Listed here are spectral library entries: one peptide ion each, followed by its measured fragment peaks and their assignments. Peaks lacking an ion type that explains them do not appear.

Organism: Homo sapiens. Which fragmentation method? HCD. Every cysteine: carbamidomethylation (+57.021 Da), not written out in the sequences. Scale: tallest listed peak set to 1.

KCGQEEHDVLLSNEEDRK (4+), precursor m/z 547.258
* 110.071[0.170] = immonium H
* 129.102[0.396] = y1-H2O+
* 130.086[0.061] = y1-NH3+
* 147.112[0.055] = y1+
* 201.123[0.055] = internal-LS
* 272.106[0.055] = b2-NH3+
* 303.213[0.212] = y2+
* 329.660[0.064] = y5-H2O++
* 418.240[0.219] = y3+
* 430.691[0.065] = y7-NH3++
* 435.180[0.114] = b7++
* 439.202[0.053] = y7++
* 465.245[0.058] = internal-HDVL
* 483.688[0.062] = b8-H2O++
* 484.181[0.224] = b8-NH3++
* 492.695[1.000] = b8++
* 495.744[0.063] = y8++
* 529.272[0.135] = y4-H2O+
* 533.715[0.197] = b9-NH3++
* 542.229[0.881] = b9++
* 590.260[0.130] = b15+++
* 598.771[0.469] = b10++
* 658.313[0.136] = y5-H2O+
* 676.325[0.318] = y5+
* 698.827[0.054] = b12++
* 732.295[0.115] = b6+
* 773.342[0.113] = y6-NH3+
* 790.369[0.191] = y6+
* 860.373[0.137] = y7-NH3+
* 877.400[0.324] = y7+
* 990.487[0.084] = y8+
* 1083.454[0.082] = b9+
* 1103.564[0.054] = y9+
Confidence: 99%

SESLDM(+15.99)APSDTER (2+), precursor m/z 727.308
* 173.128[0.050] = internal-SL-CO
* 175.119[0.076] = y1+
* 189.087[0.107] = a2+
* 201.123[0.018] = internal-SL
* 217.082[0.218] = b2+
* 263.069[0.086] = internal-DM(+15.99)
* 286.103[0.190] = b3-H2O+
* 304.113[0.179] = b3+
* 316.150[0.100] = internal-SLD
* 334.108[0.027] = internal-DM(+15.99)A
* 399.187[0.046] = b4-H2O+
* 405.208[0.110] = y3+
* 463.187[0.030] = internal-SLDM(+15.99)
* 532.225[0.026] = b5+
* 587.275[0.030] = y11-CH4SO++
* 607.271[0.060] = y5+
* 619.268[0.025] = y11++
* 686.301[0.082] = b7-CH4SO+
* 695.307[0.127] = p-CH4SO++
* 704.320[1.000] = y6+
* 775.356[0.378] = y7+
* 858.394[0.041] = y8-CH4SO+
* 922.390[0.222] = y8+
* 973.423[0.103] = y9-CH4SO+
* 1037.422[0.378] = y9+
* 1237.529[0.048] = y11+
Confidence: 99%

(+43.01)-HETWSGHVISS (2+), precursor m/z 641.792
* 181.072[0.332] = b1+
* 193.081[0.199] = y2+
* 282.119[0.066] = a2+
* 310.114[0.210] = b2+
* 381.186[0.083] = internal-SGHV
* 411.162[0.081] = b3+
* 439.679[1.000] = b7++
* 489.213[0.535] = b8++
* 545.755[0.085] = b9++
* 599.315[0.065] = y6+
* 686.346[0.107] = y7+
* 723.280[0.062] = b6-H2O+
* 872.423[0.111] = y8+
* 973.472[0.132] = y9+
* 977.421[0.078] = b8+
* 1102.516[0.125] = y10+
Confidence: 99%

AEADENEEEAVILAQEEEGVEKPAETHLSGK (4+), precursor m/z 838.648
* 129.102[0.396] = y1-H2O+
* 173.092[0.323] = a2+
* 199.180[0.186] = internal-IL-CO
* 200.103[0.192] = internal-AQ
* 201.087[0.600] = b2+
* 227.175[0.150] = internal-IL
* 258.108[0.259] = internal-QE
* 291.166[0.418] = y3+
* 387.151[0.188] = b4+
* 404.250[0.246] = y4+
* 516.196[0.155] = b5+
* 642.356[0.178] = y6+
* 741.383[0.209] = y14++
* 805.903[0.265] = y15++
* 870.422[0.437] = y16++
* 888.318[0.311] = b8+
* 925.945[0.298] = y17-NH3++
* 934.456[0.323] = y17++
* 939.488[0.914] = y9+
* 969.972[1.000] = y18++
* 1017.361[0.315] = b9+
* 1026.516[0.690] = y19++
* 1067.579[0.327] = y10+
* 1083.057[0.233] = y20++
* 1083.560[0.392] = y20++ iso1
* 1088.402[0.628] = b10+
* 1132.587[0.168] = y21++
* 1159.596[0.161] = y22-NH3++
* 1170.450[0.198] = b11-NH3+
* 1187.465[0.283] = b11+
* 1196.629[0.422] = y11+
* 1352.709[0.274] = y13+
* 1610.802[0.159] = y15+
Confidence: 99%

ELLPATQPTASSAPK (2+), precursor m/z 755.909
* 141.102[0.079] = internal-PA-CO
* 169.097[0.157] = internal-PA
* 212.102[0.019] = internal-TQ-H2O
* 215.139[0.405] = a2+
* 225.124[0.106] = b2-H2O+
* 226.119[0.040] = internal-QP
* 230.113[0.031] = internal-TQ
* 243.133[0.705] = b2+
* 244.166[0.131] = y2+
* 252.135[0.032] = internal-PAT-H2O
* 270.144[0.120] = internal-PAT
* 338.207[0.030] = b3-H2O+
* 356.219[0.028] = b3+
* 398.204[0.181] = internal-PATQ
* 489.265[0.043] = y5+
* 515.247[0.031] = internal-PTASSA
* 569.298[0.278] = y12-H2O++
* 578.303[0.966] = y12++
* 634.847[0.135] = y13++
* 758.404[0.877] = y8+
* 869.435[0.082] = y9-NH3+
* 886.461[0.128] = y9+
* 987.510[0.264] = y10+
* 1058.554[0.149] = y11+
* 1155.598[1.000] = y12+
Confidence: 99%